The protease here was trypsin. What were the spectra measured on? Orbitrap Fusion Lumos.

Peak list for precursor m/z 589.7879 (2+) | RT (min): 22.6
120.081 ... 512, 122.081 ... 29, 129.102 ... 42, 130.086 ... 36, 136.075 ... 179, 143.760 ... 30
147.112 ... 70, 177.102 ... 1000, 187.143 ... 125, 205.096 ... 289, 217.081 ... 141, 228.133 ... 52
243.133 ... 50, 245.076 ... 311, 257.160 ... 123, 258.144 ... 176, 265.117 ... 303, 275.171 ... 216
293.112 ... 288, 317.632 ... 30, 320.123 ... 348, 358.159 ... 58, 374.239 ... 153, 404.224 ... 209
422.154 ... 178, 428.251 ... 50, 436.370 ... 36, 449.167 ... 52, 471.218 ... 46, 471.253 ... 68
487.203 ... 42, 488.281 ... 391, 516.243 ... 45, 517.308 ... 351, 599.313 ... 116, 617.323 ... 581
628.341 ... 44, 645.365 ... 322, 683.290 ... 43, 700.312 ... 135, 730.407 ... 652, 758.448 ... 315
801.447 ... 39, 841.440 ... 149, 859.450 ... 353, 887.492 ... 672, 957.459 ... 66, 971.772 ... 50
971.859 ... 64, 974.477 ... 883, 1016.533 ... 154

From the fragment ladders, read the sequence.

The precursor is at m/z 589.7879, its charge is 2+, and its neutral mass is 1177.561 Da.

The y ions, taken from the C-terminus, build up from water plus a proton (19.018):
y1 147.112: +128.094 = K
y2 275.171: +128.059 = Q
y3 374.239: +99.068 = V
y4 488.281: +114.042 = N
y5 617.323: +129.042 = E
y6 730.407: +113.084 = L/I
y7 859.450: +129.043 = E
y8 974.477: +115.027 = D
Intact peptide (MH+) less the final y ion: 204.09 = a gap that fits F + G (order open)

b ladder from the N-terminus, baseline proton = 1.007:
b2 205.096: +204.089 = a gap that fits F + G (order open)
b3 320.123: +115.027 = D
b4 449.167: +129.044 = E

What the steps support is [gap 204.089]DELENVQK; they leave the rest open. L = Leu or Ile.

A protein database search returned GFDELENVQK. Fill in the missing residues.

The gap of 204.089 is GF, calculated 204.090.
Its calculated mass is 1177.562 Da, and the precursor gives 1177.561.

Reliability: 99%
Peaks accounted for: F immonium at 120.081, y1-H2O at 129.102, y1-NH3 at 130.086, y1 at 147.112, a2 at 177.102, b2 at 205.096, internal DE-CO at 217.081, internal VQ at 228.133, internal EL at 243.133, internal DE at 245.076, y2-H2O at 257.160, y2-NH3 at 258.144, y2 at 275.171, b3 at 320.123, internal DEL at 358.159, y3 at 374.239, b4 at 449.167, internal ENVQ at 471.218, y4-NH3 at 471.253, internal DELE at 487.203, y4 at 488.281, y5-H2O at 599.313, y5 at 617.323, y6 at 730.407, y7-H2O at 841.440, y7 at 859.450, y8 at 974.477